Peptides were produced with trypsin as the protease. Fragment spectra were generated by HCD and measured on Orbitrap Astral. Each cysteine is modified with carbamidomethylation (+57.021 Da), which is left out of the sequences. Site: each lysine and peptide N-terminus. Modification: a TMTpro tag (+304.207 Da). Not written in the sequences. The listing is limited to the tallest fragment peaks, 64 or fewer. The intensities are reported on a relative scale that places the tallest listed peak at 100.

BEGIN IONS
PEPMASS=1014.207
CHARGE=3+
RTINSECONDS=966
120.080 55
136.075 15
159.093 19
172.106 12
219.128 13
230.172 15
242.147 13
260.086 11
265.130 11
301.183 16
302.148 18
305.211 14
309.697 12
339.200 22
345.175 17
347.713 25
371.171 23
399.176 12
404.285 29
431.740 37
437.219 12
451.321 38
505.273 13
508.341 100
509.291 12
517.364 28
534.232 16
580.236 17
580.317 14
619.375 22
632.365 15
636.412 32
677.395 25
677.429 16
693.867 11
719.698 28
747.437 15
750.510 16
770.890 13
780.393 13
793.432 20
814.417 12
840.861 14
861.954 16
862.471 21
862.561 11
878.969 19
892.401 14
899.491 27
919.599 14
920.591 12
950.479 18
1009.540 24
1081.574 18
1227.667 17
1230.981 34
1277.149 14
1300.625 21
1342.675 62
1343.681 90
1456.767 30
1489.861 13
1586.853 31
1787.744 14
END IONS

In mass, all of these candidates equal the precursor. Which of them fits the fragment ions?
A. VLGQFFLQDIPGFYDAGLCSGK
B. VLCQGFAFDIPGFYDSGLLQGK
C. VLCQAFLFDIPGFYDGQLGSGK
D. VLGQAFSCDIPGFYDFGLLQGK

B (VLCQGFAFDIPGFYDSGLLQGK). How many b and y ions match? 4 for A, 13 for B, 6 for C and 7 for D.

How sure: 99%
Ions assigned: 120.080: immonium F, 136.075: immonium Y, 260.086: DSG internal, 302.148: PGF internal, 305.211: intact tag, 404.285: b(1), 451.321: y(1), 508.341: y(2), 517.364: b(2), 580.236: PGFYD internal, 619.375: y(3)-17, 636.412: y(3), 677.395: b(3), 793.432: y(12)^2+, 862.471: b(5), 862.561: y(5), 919.599: y(6), 1009.540: b(6), 1081.574: y(17)-17^2+, 1227.667: b(8), 1342.675: b(9), 1343.681: b(9) iso1